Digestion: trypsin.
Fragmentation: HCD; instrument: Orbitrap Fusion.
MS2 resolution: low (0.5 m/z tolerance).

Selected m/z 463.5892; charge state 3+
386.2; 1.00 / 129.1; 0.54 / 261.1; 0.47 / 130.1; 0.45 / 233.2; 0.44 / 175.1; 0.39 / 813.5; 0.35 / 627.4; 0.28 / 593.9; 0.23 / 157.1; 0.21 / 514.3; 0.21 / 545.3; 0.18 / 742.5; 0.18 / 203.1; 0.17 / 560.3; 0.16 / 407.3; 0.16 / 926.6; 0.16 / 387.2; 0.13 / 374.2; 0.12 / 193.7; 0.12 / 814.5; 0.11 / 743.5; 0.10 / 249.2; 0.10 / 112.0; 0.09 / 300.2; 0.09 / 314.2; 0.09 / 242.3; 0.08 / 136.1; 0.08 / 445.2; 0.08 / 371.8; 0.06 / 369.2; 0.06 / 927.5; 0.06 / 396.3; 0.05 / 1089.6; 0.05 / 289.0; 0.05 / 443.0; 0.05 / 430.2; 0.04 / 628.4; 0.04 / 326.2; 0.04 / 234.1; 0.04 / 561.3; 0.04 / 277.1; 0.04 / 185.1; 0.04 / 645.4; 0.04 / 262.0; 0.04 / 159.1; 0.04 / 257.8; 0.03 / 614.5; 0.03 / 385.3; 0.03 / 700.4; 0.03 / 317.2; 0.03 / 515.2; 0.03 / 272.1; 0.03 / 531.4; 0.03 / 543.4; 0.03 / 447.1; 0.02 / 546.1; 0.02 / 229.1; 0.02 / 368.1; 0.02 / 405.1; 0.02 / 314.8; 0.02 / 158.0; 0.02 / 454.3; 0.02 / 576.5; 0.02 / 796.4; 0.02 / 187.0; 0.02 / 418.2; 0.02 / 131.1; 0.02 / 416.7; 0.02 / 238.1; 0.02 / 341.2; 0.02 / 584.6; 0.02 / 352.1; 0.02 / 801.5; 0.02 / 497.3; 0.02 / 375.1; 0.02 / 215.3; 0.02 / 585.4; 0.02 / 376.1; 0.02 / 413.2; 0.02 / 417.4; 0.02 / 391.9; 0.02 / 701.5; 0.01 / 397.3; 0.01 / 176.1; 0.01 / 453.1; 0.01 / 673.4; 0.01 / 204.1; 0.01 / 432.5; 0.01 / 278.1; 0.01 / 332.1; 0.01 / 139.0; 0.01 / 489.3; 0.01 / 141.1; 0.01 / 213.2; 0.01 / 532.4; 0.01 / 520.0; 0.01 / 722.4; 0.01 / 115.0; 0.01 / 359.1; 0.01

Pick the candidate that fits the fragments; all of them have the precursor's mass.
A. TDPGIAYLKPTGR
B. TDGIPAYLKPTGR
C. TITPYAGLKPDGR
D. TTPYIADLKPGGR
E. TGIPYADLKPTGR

(D)
Number of matched b and y ions: 6 for A, 6 for B, 8 for C, 19 for D and 7 for E.

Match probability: 99%
Peak identities:
- Imm-Y, 136.1
- y1-18, 157.1
- y1, 175.1
- b2-18, 185.1
- y4(2+), 193.7
- b2, 203.1
- y5(2+), 257.8
- b3, 300.2
- y6(2+), 314.2
- y4-17, 369.2
- y7(2+), 371.8
- y4, 386.2
- y4 13C, 387.2
- y8(2+), 407.3
- b4-18, 445.2
- y5, 514.3
- y5 13C, 515.2
- y10(2+), 545.3
- y11(2+), 593.9
- y6, 627.4
- y6 13C, 628.4
- y7, 742.5
- y7 13C, 743.5
- y8, 813.5
- y8 13C, 814.5
- y9, 926.6
- y9 13C, 927.5
- y10, 1089.6